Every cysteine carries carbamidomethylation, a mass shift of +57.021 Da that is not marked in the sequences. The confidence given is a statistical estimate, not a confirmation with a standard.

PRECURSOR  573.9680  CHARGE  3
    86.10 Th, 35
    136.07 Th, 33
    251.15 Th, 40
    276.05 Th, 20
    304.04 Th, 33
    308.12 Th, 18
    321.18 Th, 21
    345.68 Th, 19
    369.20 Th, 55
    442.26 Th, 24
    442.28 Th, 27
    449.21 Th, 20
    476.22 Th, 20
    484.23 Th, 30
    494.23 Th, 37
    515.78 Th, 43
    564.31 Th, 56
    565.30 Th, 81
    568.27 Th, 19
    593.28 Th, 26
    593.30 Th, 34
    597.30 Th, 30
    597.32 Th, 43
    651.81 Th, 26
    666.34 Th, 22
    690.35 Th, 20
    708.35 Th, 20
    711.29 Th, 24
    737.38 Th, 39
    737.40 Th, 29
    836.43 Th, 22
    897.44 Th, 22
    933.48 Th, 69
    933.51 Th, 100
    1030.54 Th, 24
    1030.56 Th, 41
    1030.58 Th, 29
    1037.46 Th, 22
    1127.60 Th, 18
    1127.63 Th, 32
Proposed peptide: VSSGYVPPPVATPFSSK (99%)
Elemental formula: C80H122N18O24
Calculated monoisotopic mass: 1718.8879 Da
Error: -3.3 ppm
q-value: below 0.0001
From protein: Zyxin (ZYX, Q15942)
Position in protein: 168-184
Taxon: Homo sapiens
Observed mass: 1718.882 Da
Stretches of unproven order: V1-Y5, P9-V10, P13-F14, S15-K17
Peak labels: 933.51 y9 | 565.30 y5 | 564.31 y11++ | 369.20 y7++ | 515.78 y10++ | 1030.56 y10 | 737.38 y7 | 494.23 b5 | 136.07 Imm-Y | 666.34 y6 | 321.18 y3 | 690.35 b7 | 476.22 b5-H2O | 308.12 int SGY | 1127.60 y11

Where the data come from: The sample under study is from Homo sapiens. Deep one-shot shotgun proteome profiling of an adult human dermal fibroblast cell line using a two-meter monolithic silica C18 capillary column without prefractionation. Triplicate measurements were merged to build a customised protein database for a project on iPS cells. The protease here was trypsin. The spectra were recorded on TripleTOF 5600.